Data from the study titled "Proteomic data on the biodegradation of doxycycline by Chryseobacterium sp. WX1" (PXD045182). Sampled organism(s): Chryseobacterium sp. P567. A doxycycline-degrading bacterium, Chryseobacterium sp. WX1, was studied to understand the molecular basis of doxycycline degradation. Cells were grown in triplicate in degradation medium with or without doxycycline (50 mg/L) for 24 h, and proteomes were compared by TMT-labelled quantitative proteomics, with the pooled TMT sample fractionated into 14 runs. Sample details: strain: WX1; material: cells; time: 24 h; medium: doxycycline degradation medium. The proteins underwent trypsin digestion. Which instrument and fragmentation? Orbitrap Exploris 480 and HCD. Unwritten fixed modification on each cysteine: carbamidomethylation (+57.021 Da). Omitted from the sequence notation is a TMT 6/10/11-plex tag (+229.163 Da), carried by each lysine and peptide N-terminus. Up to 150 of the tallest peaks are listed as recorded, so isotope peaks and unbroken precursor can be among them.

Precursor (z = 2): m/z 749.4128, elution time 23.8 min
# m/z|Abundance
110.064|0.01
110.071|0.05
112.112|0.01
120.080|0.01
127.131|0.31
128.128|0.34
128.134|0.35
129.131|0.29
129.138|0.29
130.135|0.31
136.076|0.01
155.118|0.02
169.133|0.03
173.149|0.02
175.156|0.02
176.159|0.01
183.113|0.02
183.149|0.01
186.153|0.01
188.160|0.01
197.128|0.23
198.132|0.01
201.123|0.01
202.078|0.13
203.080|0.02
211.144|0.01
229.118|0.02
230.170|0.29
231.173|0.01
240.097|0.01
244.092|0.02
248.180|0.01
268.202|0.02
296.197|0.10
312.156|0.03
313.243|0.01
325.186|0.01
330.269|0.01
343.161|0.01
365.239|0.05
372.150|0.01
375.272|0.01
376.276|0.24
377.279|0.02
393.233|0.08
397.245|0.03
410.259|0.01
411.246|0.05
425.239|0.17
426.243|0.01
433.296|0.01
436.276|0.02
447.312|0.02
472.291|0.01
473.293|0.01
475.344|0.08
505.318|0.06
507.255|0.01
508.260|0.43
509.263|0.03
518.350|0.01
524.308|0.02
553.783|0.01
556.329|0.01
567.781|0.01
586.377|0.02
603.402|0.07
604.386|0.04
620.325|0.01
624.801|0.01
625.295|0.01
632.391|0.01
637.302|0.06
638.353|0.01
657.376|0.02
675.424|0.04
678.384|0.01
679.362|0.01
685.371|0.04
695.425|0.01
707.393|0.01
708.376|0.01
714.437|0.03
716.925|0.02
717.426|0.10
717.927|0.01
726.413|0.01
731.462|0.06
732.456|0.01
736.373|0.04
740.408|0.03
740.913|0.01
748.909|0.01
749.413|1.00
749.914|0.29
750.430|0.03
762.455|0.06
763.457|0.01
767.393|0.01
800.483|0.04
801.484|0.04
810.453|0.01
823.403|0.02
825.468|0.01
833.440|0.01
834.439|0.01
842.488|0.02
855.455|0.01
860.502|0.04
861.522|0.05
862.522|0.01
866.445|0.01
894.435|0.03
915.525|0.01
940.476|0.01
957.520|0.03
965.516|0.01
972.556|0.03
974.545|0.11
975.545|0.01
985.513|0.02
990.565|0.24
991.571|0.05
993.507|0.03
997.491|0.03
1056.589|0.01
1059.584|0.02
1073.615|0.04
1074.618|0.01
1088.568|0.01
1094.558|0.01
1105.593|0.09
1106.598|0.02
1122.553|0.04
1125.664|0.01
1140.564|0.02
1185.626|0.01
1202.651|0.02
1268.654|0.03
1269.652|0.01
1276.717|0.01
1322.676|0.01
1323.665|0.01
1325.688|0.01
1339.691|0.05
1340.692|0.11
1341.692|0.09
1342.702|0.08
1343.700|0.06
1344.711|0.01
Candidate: YN[Deamidated]EVSAVEK, probability 99%
Mods: deamidation on N2 | Theoretical neutral mass: 1496.8128 Da | Precursor mass error: -1.2 ppm | Bond coverage: 8 of 8 | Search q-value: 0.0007 | Source protein: Transketolase (EU348_10100, A0A411DMD5) | Residues: 436-444 | Observed mass: 1496.811 Da
Labelled peaks: 127.131 (reporter ion); 128.128 (reporter ion); 128.134 (reporter ion); 129.131 (reporter ion); 129.138 (reporter ion); 130.135 (reporter ion); 136.076 (imm Y); 230.170 (intact tag); 231.173 (intact tag iso1); 365.239 (a1+); 376.276 (y1+); 377.279 (y1+ iso1); 393.233 (b1+); 505.318 (y2+); 508.260 (b2+); 509.263 (b2+ iso1); 586.377 (y3-H2O+); 604.386 (y3+); 637.302 (b3+); 675.424 (y4+); 708.376 (a4+); 736.373 (b4+); 740.408 (precursor-H2O++); 740.913 (precursor-H2O++ iso1); 749.413 (precursor++); 749.914 (precursor++ iso1); 762.455 (y5+); 763.457 (y5+ iso1); 823.403 (b5+); 861.522 (y6+); 862.522 (y6+ iso1); 866.445 (a6+); 894.435 (b6+); 965.516 (a7+); 972.556 (y7-H2O+); 990.565 (y7+); 991.571 (y7+ iso1); 993.507 (b7+); 1088.568 (y8-NH3+); 1094.558 (a8+); 1105.593 (y8+); 1106.598 (y8+ iso1); 1122.553 (b8+)